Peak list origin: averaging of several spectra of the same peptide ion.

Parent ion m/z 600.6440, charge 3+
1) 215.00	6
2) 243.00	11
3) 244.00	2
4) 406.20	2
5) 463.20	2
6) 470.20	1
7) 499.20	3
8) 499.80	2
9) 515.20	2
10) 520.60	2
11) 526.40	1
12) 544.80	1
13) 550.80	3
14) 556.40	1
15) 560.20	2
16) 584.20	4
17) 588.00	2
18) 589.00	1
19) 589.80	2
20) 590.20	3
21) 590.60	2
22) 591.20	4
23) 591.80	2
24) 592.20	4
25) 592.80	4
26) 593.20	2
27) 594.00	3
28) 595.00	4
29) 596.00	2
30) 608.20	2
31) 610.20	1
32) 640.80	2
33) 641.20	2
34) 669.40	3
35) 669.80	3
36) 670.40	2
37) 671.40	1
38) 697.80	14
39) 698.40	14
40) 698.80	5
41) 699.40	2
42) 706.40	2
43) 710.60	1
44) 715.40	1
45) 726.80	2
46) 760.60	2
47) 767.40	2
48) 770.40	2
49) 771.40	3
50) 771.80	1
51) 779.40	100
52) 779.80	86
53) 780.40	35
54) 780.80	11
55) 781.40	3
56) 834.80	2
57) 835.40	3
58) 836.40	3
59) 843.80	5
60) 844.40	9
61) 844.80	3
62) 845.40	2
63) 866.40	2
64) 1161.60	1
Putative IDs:
1) IEYGGVGEEVQIEHIK (prob. 0.99)
Monoisotopic mass: 1798.9101 Da | Share of listed intensity explained: 35% | Order taken from the database: G5-K16
Ion assignments: {"215.00": "a2", "243.00": "b2", "669.40": "y12++", "697.80": "y13++", "779.40": "y14++", "844.40": "y15++"}

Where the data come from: Species sampled: Danio rerio. Fragmentation mode: CID. Fragments were measured at unit resolution, so match them within 0.5 m/z.